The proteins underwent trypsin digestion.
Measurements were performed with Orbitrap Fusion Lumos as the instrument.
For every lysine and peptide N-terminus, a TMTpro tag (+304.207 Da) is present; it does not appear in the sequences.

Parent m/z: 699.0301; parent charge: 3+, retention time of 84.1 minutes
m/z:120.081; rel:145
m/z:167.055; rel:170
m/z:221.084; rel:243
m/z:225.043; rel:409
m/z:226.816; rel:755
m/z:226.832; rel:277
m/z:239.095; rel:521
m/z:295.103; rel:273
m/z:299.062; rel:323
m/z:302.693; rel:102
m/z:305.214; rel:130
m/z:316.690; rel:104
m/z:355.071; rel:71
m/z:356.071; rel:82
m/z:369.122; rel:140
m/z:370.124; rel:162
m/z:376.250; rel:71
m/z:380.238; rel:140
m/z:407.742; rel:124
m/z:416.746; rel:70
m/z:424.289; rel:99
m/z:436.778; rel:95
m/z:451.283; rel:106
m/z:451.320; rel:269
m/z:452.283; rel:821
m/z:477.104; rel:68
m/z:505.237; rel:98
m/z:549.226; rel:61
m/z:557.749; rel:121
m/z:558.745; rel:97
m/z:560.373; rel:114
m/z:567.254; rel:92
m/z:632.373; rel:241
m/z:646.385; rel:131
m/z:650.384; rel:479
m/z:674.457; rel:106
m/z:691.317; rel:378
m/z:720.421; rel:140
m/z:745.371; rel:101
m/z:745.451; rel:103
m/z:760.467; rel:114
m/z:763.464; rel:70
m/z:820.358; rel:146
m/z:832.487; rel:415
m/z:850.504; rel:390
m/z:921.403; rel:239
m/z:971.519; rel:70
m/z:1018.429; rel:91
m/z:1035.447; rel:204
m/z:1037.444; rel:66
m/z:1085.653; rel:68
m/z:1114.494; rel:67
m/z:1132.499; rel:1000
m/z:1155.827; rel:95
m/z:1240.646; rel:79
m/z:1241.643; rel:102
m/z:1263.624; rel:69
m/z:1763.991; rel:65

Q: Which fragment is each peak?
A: 120.081 = F immonium | 305.214 = tag ion | 424.289 = a1 | 452.283 = b1 | 505.237 = y4 | 557.749 = y9-H2O 2+ | 632.373 = b3-H2O | 650.384 = b3 | 691.317 = y5 | 745.451 = b4-H2O | 763.464 = b4 | 820.358 = y6 | 832.487 = b5-H2O | 850.504 = b5 | 921.403 = y7 | 1018.429 = y8-NH3 | 1035.447 = y8 | 1114.494 = y9-H2O | 1132.499 = y9

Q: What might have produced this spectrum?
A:
1. FPTLSLPNTEWNSER (prob. 0.99)

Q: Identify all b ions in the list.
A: b1, b3, b4 and b5.

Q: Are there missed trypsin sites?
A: Zero.

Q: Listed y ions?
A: y4, y5, y6, y7, y8 and y9.